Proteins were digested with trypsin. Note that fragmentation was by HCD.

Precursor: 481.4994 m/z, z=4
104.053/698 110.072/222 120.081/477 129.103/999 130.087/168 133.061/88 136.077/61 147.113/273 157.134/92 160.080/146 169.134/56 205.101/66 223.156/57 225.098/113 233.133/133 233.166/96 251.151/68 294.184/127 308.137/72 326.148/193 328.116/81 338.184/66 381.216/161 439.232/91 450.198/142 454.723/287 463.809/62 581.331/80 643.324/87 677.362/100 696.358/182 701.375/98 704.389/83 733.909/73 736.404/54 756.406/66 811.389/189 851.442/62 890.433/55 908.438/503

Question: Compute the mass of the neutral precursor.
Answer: 1921.968 Da, i.e. (m/z − 1.00728) × 4.

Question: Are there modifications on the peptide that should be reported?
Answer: Yes. Modification list: deamidation on N11.

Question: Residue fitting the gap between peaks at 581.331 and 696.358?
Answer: The gap equals 115.027 and corresponds to aspartate (D), which has a residue mass of 115.027.

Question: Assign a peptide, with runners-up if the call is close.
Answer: MTSHLFGLKPN[+0.9840]DTVSFK (near certain, 99%)

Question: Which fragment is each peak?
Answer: 104.053 -> immonium M, 110.072 -> immonium H, 120.081 -> immonium F, 129.103 -> y1-H2O, 130.087 -> y1-NH3, 147.113 -> y1, 205.101 -> a2, 223.156 -> int HL-CO, 225.098 -> int SH, 251.151 -> int HL, 294.184 -> y2, 308.137 -> int TSH-H2O, 326.148 -> int TSH, 328.116 -> int PN[+0.9840]D, 338.184 -> int SHL, 381.216 -> y3, 439.232 -> int TSHL, 454.723 -> y8++, 581.331 -> y5, 677.362 -> y12++, 696.358 -> y6, 733.909 -> y13++, 811.389 -> y7, 890.433 -> y8-H2O, 908.438 -> y8